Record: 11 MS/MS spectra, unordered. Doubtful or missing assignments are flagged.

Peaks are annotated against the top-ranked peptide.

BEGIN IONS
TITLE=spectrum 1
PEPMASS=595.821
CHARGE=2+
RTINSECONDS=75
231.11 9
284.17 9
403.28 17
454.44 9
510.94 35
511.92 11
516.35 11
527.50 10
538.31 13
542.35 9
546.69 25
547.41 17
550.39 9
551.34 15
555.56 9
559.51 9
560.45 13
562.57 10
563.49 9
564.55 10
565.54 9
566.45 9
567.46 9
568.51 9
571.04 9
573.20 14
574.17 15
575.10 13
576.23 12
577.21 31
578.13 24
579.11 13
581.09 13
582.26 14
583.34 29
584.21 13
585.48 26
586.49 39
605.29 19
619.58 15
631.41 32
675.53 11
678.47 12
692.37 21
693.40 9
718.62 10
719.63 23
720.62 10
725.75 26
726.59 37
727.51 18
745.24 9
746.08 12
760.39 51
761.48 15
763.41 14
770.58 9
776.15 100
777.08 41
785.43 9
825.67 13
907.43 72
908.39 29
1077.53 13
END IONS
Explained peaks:
284.17: b3
403.28: y3
454.44: y7(2+)
510.94: y8(2+)
516.35: y4
542.35: b5-H2O
560.45: b5
586.49: p-H2O(2+)
631.41: y5
675.53: b6
760.39: y6
761.48: y6 iso1
907.43: y7
908.39: y7 iso1
1077.53: y9
Top hit: IGIFQ[Deamidated]DLVER 99%
Calculated monoisotopic mass: 1189.6343 Da

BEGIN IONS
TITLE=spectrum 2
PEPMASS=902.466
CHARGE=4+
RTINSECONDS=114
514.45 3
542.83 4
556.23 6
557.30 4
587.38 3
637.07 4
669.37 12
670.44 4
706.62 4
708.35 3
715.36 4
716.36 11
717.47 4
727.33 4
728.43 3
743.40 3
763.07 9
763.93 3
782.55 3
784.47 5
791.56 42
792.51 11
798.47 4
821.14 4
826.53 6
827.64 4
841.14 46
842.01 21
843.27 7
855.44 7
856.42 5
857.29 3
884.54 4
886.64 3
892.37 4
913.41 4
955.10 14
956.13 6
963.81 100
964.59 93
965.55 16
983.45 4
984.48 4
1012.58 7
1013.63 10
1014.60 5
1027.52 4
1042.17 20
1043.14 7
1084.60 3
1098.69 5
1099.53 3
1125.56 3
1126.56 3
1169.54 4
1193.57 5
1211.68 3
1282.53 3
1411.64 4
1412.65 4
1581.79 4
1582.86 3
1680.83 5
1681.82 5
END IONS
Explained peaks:
542.83: y10(2+)
556.23: b5
587.38: y5
669.37: b6
670.44: b6 iso1
716.36: y6
717.47: y6 iso1
763.07: b15(2+)
784.47: b7
791.56: b16(2+)
798.47: y15(2+)
841.14: b17(2+)
855.44: b8
913.41: y8-NH3
955.10: y18-H2O(2+)
963.81: y18(2+)
983.45: b10
1013.63: y19(2+)
1027.52: y9
1042.17: y20(2+)
1084.60: y10
1169.54: b12
1411.64: b14
1581.79: b16
1680.83: b17
Top hit: IIDTLIDAGADALELGVPFSDPLADGPTIQ[Deamidated]NANLR 60%; or IIDTLIDAGADALELGVPFSDPLADGPTIQN[Deamidated]ANLR 15%; or IIDTLIDAGADALELGVPFSDPLADGPTIQNAN[Deamidated]LR 15%

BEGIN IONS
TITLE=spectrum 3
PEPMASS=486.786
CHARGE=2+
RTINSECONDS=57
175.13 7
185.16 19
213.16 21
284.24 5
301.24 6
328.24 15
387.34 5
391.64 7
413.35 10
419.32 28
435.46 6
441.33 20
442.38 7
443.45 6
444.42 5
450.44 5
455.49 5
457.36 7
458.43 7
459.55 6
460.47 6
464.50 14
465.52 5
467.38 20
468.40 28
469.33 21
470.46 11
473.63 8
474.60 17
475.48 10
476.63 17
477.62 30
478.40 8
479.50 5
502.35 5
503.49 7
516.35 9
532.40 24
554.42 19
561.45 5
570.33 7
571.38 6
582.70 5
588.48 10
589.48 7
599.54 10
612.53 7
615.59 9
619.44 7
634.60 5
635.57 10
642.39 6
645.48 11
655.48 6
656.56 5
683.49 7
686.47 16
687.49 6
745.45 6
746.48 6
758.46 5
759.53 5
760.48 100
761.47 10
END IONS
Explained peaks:
175.13: y1
185.16: a2
213.16: b2
301.24: y2-NH3
328.24: b3
413.35: a4
419.32: y3
441.33: b4
442.38: b4 iso1
532.40: y4
554.42: b5
645.48: y5
655.48: b6
760.48: y6
761.47: y6 iso1
Top hit: IVDLLTE[Methyl]R 90%
Calculated monoisotopic mass: 971.5651 Da

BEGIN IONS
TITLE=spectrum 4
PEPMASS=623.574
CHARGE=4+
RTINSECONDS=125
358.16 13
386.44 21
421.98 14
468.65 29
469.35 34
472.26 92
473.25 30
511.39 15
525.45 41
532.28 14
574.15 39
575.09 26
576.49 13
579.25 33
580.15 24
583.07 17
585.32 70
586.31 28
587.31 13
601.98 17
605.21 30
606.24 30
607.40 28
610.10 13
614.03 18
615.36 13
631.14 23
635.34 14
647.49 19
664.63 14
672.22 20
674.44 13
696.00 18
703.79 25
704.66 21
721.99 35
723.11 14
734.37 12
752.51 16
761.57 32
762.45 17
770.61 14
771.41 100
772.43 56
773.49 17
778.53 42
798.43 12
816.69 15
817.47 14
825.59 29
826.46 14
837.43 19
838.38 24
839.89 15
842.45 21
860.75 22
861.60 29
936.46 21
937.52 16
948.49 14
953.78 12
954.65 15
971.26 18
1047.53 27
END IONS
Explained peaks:
472.26: y4
473.25: y4 iso1
525.45: b9(2+)
583.07: b10(2+)
585.32: y5
586.31: y5 iso1
647.49: b11(2+)
664.63: y11(2+)
703.79: b12(2+)
721.99: y12(2+)
761.57: b13(2+)
771.41: y6
772.43: y6 iso1
778.53: y13(2+)
825.59: b14(2+)
837.43: b7
842.45: y7
936.46: b8
Top hit: AIHTLWN[Deamidated]VLDELDQAWLPVEK 65%; or something else 35%

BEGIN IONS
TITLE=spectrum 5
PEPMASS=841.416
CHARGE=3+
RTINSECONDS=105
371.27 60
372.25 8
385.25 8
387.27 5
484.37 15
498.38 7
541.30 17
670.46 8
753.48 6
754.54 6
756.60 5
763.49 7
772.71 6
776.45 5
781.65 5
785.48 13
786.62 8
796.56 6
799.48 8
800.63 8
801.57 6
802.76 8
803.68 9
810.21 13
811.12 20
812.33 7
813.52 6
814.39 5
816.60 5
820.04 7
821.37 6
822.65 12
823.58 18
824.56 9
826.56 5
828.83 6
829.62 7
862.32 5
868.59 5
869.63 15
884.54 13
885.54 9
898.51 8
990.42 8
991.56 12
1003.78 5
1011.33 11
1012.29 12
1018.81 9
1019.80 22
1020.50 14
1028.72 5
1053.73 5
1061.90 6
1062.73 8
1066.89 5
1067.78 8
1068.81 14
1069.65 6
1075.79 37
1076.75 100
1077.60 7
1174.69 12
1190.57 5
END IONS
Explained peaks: nothing assigned
Top hit: unassigned

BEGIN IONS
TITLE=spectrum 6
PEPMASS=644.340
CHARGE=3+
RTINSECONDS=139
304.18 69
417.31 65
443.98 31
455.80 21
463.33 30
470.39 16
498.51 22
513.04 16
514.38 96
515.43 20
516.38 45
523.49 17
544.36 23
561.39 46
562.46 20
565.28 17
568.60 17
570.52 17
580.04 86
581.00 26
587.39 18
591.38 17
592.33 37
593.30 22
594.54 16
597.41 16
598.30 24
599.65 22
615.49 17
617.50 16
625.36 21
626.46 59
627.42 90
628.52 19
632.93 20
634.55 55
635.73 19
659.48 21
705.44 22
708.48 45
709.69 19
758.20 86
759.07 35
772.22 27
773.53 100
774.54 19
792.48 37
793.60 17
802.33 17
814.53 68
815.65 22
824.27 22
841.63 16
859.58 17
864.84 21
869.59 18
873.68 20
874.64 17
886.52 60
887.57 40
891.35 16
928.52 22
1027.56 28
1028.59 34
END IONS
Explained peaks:
304.18: y2
417.31: y3
443.98: y7(2+)
514.38: b9-H2O(2+)
516.38: y4
523.49: b9(2+)
580.04: b10(2+)
659.48: b5
708.48: b12(2+)
758.20: b13(2+) or y13(2+)
773.53: y6
774.54: y6 iso1
814.53: b14(2+)
859.58: b7
886.52: y7
887.57: y7 iso1
928.52: b8-H2O
1027.56: b9-H2O
Top hit: [Delta:H(2)C(2)]-FEINELSSVIQEVLER 35%; or something else 65%

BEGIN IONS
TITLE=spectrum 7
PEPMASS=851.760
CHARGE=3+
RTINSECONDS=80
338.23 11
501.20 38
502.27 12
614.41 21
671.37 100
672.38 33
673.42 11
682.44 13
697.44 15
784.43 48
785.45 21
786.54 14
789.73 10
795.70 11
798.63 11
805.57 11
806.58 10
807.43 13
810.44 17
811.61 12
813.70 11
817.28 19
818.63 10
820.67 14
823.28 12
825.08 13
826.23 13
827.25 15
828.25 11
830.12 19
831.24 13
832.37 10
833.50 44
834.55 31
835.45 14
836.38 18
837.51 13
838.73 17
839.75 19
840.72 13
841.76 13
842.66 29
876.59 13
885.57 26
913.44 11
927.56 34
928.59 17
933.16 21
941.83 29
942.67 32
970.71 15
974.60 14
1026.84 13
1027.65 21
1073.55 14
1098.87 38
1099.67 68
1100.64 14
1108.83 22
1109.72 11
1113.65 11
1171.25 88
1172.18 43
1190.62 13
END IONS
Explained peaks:
338.23: y2
501.20: y3
502.27: y3 iso1
614.41: y4
671.37: y5
672.38: y5 iso1
682.44: b7
784.43: y6
785.45: y6 iso1
810.44: b8
876.59: b16-H2O(2+)
885.57: b16(2+)
927.56: y7
928.59: y7 iso1
933.16: b17-H2O(2+)
970.71: b18(2+)
1098.87: y18(2+)
1108.83: b20(2+)
1113.65: y8
1171.25: y20(2+)
Top hit: IVGSPDLKPETSESWE[Methyl]LGLYYR 30%; or IVGSPDLKPE[Methyl]TSESWELGLYYR 25%; or IVGSPDLKPETSE[Methyl]SWELGLYYR 25%; or something else 20%

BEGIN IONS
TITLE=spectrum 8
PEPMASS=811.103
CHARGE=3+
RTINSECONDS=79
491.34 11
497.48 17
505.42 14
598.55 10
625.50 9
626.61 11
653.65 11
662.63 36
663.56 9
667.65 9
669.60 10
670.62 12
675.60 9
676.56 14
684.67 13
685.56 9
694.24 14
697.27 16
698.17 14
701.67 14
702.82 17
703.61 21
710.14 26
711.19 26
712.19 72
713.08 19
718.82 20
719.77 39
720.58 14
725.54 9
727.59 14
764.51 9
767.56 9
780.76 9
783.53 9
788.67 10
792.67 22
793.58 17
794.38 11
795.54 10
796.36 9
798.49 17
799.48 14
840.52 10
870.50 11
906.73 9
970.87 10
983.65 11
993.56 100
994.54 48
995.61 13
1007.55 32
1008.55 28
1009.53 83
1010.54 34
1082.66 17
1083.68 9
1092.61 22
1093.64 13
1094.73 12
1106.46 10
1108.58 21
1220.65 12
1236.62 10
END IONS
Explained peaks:
491.34: y5
505.42: y9(2+)
598.55: b12(2+)
625.50: b6
662.63: b13(2+)
675.60: y12(2+)
712.19: b14(2+)
767.56: y7
870.50: b9
983.65: b10
1009.53: y9
1010.54: y9 iso1
1082.66: b11
1083.68: b11 iso1
1108.58: y10
1236.62: y11
Top hit: NKPATLSTGLVIQVP[Oxidation]EYLSAGEK 55%; or something else 45%

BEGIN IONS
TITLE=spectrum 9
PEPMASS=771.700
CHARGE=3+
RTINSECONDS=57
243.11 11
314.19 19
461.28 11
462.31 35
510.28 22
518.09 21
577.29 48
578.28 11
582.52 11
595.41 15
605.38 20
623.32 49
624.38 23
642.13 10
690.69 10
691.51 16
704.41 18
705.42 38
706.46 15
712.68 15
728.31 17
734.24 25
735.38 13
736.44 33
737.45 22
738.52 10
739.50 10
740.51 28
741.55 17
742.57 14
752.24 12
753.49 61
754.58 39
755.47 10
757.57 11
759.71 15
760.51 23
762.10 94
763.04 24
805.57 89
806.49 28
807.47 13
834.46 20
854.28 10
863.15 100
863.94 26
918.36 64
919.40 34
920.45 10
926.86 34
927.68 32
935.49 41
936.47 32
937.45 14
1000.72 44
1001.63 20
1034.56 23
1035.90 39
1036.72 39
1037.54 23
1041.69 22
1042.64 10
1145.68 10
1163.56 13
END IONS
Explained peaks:
243.11: b2
314.19: b3
461.28: b4
462.31: y4
577.29: y5
578.28: y5 iso1
582.52: y10(2+)
704.41: b6
705.42: y6
706.46: y6 iso1
712.68: y12(2+)
740.51: b13(2+)
805.57: y14(2+)
834.46: y7
863.15: y15(2+)
926.86: y16(2+) or b16(2+)
935.49: y8
1000.72: y17(2+)
1034.56: y9
1035.90: y18(2+)
1041.69: b18(2+)
1163.56: y10
Top hit: NQAFKN[Deamidated]GEFIEVTEKDTEGR 95%
Calculated monoisotopic mass: 2312.0921 Da

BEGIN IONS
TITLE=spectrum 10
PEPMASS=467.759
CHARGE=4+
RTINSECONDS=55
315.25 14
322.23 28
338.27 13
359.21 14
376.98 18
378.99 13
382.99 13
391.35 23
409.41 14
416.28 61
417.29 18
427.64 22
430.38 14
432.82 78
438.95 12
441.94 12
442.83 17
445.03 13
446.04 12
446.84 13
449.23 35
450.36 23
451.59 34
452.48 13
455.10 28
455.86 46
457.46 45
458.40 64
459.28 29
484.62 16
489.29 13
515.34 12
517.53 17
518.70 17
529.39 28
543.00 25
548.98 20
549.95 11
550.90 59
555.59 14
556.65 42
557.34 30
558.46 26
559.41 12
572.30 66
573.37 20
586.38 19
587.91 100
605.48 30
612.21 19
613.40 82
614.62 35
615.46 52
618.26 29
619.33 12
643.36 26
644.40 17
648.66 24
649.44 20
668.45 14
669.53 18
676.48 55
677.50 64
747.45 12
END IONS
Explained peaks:
315.25: y3
416.28: y4
417.29: y4 iso1
515.34: y5
556.65: b10(2+)
572.30: y6
573.37: y6 iso1
587.91: y12(2+)
613.40: b11(2+)
643.36: y7
677.50: b13(2+)
Top hit: DHVTKP[Oxidation]VVGYIAGVTAPK 20%; or DH[Oxidation]VTKPVVGYIAGVTAPK 15%; or something else 65%

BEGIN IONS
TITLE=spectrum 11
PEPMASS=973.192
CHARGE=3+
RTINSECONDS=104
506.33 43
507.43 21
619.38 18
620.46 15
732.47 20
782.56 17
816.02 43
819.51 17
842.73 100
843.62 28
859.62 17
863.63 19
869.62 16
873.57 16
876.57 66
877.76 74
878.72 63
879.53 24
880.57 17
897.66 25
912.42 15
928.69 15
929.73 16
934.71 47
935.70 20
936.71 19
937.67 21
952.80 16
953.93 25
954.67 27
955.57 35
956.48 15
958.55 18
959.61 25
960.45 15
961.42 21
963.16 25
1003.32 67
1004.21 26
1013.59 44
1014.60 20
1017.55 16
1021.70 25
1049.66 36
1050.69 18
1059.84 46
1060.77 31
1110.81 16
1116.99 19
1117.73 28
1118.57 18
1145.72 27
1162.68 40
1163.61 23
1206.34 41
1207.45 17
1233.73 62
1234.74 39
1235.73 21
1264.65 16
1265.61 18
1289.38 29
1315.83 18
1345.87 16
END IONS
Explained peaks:
506.33: y4
619.38: y5
732.47: y6
819.51: y7
842.73: y16(2+)
876.57: y8
934.71: y18(2+)
952.80: b18(2+)
1003.32: y19(2+)
1013.59: y9
1014.60: y9 iso1
1049.66: b20(2+) or b9
1059.84: y20(2+)
1162.68: b10
1163.61: b10 iso1
1206.34: b23(2+)
1233.73: b11
1234.74: b11 iso1
Top hit: NLLSEEILHLAPAGAFNLHGSLLPAYR via the M+1 peak 65%; or NLLSEEILHLAPAGAFN[Deamidated]LHGSLLPAYR 15%; or something else 20%

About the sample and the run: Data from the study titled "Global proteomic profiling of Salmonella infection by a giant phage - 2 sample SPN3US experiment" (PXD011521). Digest: trypsin. Spectrometer: LTQ Orbitrap Velos. Fragment m/z values are accurate only to about 0.5.